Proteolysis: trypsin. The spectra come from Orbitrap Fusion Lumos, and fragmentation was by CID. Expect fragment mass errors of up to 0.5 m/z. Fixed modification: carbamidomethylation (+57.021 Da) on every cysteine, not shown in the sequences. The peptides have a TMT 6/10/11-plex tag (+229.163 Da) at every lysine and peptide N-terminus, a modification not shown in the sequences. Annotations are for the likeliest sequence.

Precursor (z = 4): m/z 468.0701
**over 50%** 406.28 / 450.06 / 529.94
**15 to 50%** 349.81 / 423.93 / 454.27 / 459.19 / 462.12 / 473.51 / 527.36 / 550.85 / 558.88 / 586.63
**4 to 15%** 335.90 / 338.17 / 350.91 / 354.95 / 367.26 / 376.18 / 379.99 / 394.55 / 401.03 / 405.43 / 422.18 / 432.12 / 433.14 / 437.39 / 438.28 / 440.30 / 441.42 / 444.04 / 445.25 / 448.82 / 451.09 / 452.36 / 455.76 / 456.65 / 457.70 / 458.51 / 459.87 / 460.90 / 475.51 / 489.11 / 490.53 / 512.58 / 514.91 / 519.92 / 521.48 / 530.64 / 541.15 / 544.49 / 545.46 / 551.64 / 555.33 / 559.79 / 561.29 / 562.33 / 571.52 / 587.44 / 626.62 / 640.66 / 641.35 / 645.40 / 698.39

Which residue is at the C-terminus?
Lysine (K)

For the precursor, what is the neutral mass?
Evaluating 4 × (m/z − 1.00728) gives 1868.251 Da.

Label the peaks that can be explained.
m/z 376.18: y1 +K
m/z 529.94: y5^2
m/z 586.63: y6^2 +L
m/z 561.29: b3 +IFA
m/z 698.39: b4 +H
m/z 349.81: b4^2
m/z 406.28: b5^2 +L

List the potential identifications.
IFAHLIVLKK
Confidence: 99%
Alternative assignments: nothing close

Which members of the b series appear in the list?
b3, b4 and b5.

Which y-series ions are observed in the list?
y1, y5 and y6.